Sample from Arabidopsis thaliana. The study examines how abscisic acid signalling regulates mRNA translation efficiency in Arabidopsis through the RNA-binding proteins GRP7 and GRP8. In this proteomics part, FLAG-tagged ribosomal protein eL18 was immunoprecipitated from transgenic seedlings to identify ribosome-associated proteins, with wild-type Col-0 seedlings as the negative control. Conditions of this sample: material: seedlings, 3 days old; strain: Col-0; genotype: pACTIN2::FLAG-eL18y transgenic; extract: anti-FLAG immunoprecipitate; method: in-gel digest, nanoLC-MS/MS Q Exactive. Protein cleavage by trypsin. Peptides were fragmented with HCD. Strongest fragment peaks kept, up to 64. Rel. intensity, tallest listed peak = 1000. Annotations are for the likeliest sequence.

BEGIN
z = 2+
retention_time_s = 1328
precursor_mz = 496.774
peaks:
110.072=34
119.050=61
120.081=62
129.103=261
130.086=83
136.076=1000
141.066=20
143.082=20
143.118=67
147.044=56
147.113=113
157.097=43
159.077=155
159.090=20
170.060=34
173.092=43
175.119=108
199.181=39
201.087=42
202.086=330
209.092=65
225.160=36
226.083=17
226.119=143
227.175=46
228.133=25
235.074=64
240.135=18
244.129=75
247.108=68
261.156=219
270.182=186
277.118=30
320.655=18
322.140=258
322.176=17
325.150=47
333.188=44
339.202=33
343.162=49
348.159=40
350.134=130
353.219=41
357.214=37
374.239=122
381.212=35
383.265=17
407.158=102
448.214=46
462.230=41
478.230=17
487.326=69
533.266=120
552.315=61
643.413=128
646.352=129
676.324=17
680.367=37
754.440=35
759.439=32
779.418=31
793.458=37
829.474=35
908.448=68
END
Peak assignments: 147.113 = y1 +K; 261.156 = y2 +N; 374.239 = y3 +L; 487.326 = y4 +I; 643.413 = y6 +GV; 829.474 = y7 +E[Carbamidomethyl]; 350.134 = b2 +YE[Carbamidomethyl]; 407.158 = b3 +G; 129.103 = y1-H2O; 130.086 = y1-NH3; 244.129 = y2-NH3; 357.214 = y3-NH3; 322.140 = a2; 157.097 = int. GV; 199.181 = int. IL-CO; 227.175 = int. IL; 228.133 = int. LN; 270.182 = int. GVI; 325.150 = int. E[Carbamidomethyl]GV-H2O; 343.162 = int. E[Carbamidomethyl]GV; 383.265 = int. GVIL; 136.076 = Imm-Y
Peptide matches: {"YE[Carbamidomethyl]GVILNK": 0.55, "[Carbamidomethyl]-YEGVILNK": 0.35}
Same sequence; the site is what is uncertain.
Observed mass: 991.533 Da